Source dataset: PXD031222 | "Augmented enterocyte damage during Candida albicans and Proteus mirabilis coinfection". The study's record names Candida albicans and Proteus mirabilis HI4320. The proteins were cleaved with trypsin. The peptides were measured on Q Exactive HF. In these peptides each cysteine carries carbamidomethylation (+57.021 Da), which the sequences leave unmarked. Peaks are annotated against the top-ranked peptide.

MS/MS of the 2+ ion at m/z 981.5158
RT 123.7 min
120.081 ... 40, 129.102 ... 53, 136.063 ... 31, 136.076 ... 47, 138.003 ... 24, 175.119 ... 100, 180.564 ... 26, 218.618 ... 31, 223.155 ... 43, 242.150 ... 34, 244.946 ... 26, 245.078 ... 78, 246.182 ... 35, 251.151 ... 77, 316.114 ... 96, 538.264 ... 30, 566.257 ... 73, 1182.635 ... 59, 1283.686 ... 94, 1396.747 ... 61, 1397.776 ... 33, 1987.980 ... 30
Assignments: 175.119 (y1), 1182.635 (y10), 1283.686 (y11), 245.078 (b2), 316.114 (b3), 566.257 (b5), 538.264 (a5), 223.155 (internal LH-CO), 251.151 (internal LH)
Proposed peptide: DEALHLTGTQHMLNLLR - fairly high, 90%
Molecular formula: C84H140N26O26S; Calculated mass: 1961.0153 Da; Precursor error: +0.9 ppm; Backbone bonds with an ion: 6 of 16; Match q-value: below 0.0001; Protein: ribonucleoside-diphosphate reductase (nrdB, B4EZ32); Location: 238-254; Species: Proteus mirabilis; Stretches of unproven order: D1-E2, L4-H5, G8-L16